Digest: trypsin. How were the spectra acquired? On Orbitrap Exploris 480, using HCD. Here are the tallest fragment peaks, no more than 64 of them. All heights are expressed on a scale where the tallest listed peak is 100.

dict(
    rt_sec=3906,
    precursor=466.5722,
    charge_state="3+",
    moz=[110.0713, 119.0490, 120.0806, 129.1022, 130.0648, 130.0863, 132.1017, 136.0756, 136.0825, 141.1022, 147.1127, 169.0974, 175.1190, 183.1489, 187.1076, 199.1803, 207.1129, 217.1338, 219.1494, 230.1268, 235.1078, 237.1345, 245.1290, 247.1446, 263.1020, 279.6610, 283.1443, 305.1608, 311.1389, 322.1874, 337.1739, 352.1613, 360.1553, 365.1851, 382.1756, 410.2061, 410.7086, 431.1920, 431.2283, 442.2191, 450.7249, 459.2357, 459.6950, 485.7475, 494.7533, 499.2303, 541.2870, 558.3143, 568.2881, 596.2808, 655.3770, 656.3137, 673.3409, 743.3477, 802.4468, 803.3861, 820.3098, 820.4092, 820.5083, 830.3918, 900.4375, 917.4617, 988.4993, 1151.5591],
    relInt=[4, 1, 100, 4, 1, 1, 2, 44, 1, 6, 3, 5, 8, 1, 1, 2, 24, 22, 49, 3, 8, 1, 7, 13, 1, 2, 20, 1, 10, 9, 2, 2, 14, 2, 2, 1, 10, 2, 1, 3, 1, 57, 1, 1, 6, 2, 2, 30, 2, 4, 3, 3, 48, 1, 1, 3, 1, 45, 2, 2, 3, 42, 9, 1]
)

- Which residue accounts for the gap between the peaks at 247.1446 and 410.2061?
  The residue mass of tyrosine (Y) is 163.0633, which matches the gap of 163.0615.

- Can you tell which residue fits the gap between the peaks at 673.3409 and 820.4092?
  The separation is 147.0683, consistent with phenylalanine (F) at residue mass 147.0684.

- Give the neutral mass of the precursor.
  1396.695 Da = 3 × (m/z − 1.00728).

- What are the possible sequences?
  1. VFYAPFDVHFR | secure, 99%

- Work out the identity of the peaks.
  y1 175.12, y2 322.19, y3++ 230.13, y4 558.31, y4++ 279.66, y5 673.34, y5++ 337.17, y6 820.41, y6++ 410.71, y7 917.46, y7++ 459.24, y8 988.50, y8++ 494.75, y9 1151.56, b2 247.14, b3 410.21, y2-NH3 305.16, y3-NH3 442.22, y4-NH3 541.29, y5-NH3 656.31, y6-NH3 803.39, y7-NH3 900.44, y7-NH3++ 450.72, y8-H2O++ 485.75, a2 219.15, int. AP-CO 141.10, int. AP 169.10, int. YA-CO 207.11, int. PF-CO 217.13, int. YA 235.11, int. VH 237.13, int. PF 245.13, int. FD 263.10, int. FY-CO 283.14, int. FY 311.14, int. DVH 352.16, int. PFD 360.16, int. FYA 382.18, int. APFD 431.19, int. FDVH 499.23, int. PFDVH 596.28, int. PFDVHF 743.35, Imm-H 110.07, Imm-F 120.08, Imm-Y 136.08